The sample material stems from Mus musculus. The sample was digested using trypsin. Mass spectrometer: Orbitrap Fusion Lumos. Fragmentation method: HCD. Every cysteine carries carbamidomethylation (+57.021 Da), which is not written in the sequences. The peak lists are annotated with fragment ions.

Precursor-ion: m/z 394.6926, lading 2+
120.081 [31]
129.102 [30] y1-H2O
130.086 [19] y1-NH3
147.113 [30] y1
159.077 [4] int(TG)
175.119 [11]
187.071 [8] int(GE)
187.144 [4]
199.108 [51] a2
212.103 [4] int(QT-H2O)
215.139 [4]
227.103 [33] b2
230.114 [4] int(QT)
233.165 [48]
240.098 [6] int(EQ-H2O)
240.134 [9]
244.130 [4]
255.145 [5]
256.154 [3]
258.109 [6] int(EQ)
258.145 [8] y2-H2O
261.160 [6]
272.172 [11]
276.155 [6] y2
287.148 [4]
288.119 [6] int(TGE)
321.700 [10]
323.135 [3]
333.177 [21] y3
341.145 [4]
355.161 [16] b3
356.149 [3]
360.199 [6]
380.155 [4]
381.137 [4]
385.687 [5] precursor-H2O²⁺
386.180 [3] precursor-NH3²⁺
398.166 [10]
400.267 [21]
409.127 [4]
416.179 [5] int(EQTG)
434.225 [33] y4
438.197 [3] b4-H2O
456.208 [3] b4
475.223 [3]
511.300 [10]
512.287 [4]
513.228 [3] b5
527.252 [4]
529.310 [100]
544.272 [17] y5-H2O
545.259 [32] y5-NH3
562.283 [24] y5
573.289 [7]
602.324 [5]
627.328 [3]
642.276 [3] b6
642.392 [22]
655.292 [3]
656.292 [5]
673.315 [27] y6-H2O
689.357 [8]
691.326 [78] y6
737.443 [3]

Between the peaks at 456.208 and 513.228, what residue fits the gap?
The two peaks differ by 57.020; this matches glycine (G), residue mass 57.021.

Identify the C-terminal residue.
Lysine, K.

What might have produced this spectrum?
PEQTGEK [near certain]

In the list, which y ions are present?
y1, y2, y3, y4, y5 and y6.